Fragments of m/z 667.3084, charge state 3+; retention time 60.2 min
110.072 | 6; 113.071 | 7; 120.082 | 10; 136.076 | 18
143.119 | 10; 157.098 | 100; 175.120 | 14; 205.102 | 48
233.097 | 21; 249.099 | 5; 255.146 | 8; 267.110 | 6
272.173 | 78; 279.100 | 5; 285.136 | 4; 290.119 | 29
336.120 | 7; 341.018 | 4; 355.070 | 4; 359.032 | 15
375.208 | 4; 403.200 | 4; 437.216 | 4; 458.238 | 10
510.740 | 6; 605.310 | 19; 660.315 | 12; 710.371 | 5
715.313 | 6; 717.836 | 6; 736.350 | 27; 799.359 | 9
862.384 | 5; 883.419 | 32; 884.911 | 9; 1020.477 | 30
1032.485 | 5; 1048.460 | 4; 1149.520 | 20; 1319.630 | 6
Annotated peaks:
| m/z | ion |
|---|---|
| 110.072 | immonium H |
| 120.082 | immonium F |
| 136.076 | immonium Y |
| 175.120 | y(1) |
| 205.102 | a(2) |
| 233.097 | b(2) |
| 249.099 | EH-H2O internal |
| 255.146 | y(2)-NH3 |
| 267.110 | EH internal |
| 272.173 | y(2) |
| 279.100 | YD internal |
| 285.136 | HF internal |
| 290.119 | b(3) |
| 336.120 | YDG internal |
| 375.208 | a(4) |
| 403.200 | b(4) |
| 437.216 | GIEH internal |
| 458.238 | y(4) |
| 510.740 | y(8)++ |
| 605.310 | y(5) |
| 660.315 | y(11)++ |
| 717.836 | y(12)++ |
| 736.350 | y(6) |
| 799.359 | y(13)++ |
| 883.419 | y(7) |
| 1020.477 | y(8) |
| 1149.520 | y(9) |
| 1319.630 | y(11) |
Suggested sequence: TMGLYDGIEHFMFGEPR
Probability correct: 99%
Lower-ranked matches: n/a
Modified residues: none
Elemental formula: C90H130N22O26S2
Bond coverage: 13 of 16
Protein match: Melanoma-associated antigen B10 (MAGEB10, Q96LZ2)
Residues: 229-245
Measured neutral mass: 1998.903 Da
Stretches of unproven order: T1-M2, G7-I8, G14-E15

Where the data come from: Taxonomy: Homo sapiens. Fragmented by HCD.